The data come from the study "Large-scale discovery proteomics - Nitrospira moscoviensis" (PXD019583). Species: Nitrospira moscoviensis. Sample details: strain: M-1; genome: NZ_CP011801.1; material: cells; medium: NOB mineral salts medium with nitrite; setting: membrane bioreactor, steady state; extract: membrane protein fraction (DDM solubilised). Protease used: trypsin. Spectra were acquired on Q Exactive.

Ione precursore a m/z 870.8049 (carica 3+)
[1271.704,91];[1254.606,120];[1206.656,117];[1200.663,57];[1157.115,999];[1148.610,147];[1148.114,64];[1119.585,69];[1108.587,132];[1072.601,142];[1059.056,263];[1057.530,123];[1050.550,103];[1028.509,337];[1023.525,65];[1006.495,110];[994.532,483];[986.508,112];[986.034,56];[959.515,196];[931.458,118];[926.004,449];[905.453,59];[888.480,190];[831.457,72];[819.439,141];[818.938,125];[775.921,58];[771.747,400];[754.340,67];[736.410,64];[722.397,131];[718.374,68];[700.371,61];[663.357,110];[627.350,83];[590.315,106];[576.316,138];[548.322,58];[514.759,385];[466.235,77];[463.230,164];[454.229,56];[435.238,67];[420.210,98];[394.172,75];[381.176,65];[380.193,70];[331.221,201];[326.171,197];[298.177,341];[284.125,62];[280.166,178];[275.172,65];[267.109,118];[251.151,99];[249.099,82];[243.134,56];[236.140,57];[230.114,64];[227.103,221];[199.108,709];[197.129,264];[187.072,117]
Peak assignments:
ion	m/z
y20(2+)	1157.115
b2	199.108
y17(2+)	994.532
y16(2+)	926.004
y20(3+)	771.747
b3	298.177
internal PV	197.129
y18(2+)	1059.056
y2	331.221
internal PVE	326.171
b3-H2O	280.166
internal PVEH	463.230
y20-H2O(2+)+i	1148.610
y14(2+)+i	819.439
internal PVEHL	576.316
y19(2+)	1108.587
y14(2+)	818.938
internal EH	267.109
internal GE	187.072
y21(2+)	1206.656
y8-NH3	1006.495
y18-NH3(2+)	1050.550
internal HL	251.151
internal EH-H2O	249.099
internal EHL	380.193
y9-NH3	1119.585
y8	1023.525
y20-H2O(2+)	1148.114
y5	736.410
y7-NH3	905.453
internal IE	243.134
Match: TPVPVEHLTSSVQVITGEYIERR (0.99)
Elemental formula: C115H188N32O37; Precursor mass error: +4.4 ppm; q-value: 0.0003; Protein's organism: Nitrospira moscoviensis